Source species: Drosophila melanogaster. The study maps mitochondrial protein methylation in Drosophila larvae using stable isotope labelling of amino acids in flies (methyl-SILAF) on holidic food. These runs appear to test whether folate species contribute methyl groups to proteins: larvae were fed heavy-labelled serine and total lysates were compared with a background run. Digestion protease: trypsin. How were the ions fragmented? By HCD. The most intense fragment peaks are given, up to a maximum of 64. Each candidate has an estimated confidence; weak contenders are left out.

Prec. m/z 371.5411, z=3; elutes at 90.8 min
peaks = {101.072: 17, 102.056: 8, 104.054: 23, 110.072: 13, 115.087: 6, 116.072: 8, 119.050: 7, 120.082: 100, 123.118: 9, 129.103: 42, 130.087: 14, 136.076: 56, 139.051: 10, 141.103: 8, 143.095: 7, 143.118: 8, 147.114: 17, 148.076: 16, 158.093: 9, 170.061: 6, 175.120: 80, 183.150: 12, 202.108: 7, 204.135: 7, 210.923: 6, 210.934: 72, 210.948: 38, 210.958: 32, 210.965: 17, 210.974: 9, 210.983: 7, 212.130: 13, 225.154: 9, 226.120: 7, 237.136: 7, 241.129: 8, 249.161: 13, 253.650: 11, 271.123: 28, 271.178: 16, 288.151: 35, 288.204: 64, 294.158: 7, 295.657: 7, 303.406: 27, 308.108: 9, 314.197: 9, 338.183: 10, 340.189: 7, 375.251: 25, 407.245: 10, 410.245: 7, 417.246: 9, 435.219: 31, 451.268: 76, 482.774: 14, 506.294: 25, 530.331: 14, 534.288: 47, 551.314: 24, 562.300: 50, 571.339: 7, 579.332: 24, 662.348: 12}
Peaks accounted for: 120.082 is immonium F, 175.120 is y1, 451.268 is y3, 288.204 is y2, 136.076 is immonium Y, 562.300 is y4-NH3, 534.288 is b4, 288.151 is b2, 435.219 is b3, 271.123 is b2-NH3, 506.294 is a4, 579.332 is y4, 104.054 is immonium M, 101.072 is immonium Q, 271.178 is y2-NH3, 482.774 is y7-NH3^2, 662.348 is b5, 158.093 is y1-NH3
Assignment: MRFVQYLR (confidence 99%)
Modified residues: none
Chemical formula: C51H81N15O11S
Calculated monoisotopic mass: 1111.5961 Da
Matched intensity: 53%
Backbone bonds with an ion: 6 of 7
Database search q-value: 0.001
Protein's organism: Drosophila melanogaster
Measured neutral mass: 1111.601 Da